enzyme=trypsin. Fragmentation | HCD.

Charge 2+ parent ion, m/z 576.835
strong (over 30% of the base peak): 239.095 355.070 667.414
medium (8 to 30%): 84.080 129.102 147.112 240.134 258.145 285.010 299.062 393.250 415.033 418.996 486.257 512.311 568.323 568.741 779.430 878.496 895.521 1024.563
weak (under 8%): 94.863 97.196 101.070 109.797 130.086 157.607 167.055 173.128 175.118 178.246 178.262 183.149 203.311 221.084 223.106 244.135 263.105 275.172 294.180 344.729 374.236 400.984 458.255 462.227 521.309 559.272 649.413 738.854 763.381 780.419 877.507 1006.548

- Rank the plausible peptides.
  KEEVPPVVQK (prob. 0.99)

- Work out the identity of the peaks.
  147.112 y_1; 275.172 y_2; 374.236 y_3; 667.414 y_6; 895.521 y_8; 1024.563 y_9; 258.145 b_2; 486.257 b_4; 779.430 b_7; 878.496 b_8; 1006.548 b_9; 129.102 y_1-H2O; 130.086 y_1-NH3; 877.507 y_8-H2O; 240.134 b_2-H2O; 568.323 p-NH3++; 294.180 internal-VPP; 393.250 internal-VPPV; 521.309 internal-PPVVQ; 84.080 K-NH3 immonium; 101.070 Q immonium

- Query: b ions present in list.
  b2, b4, b7, b8 and b9.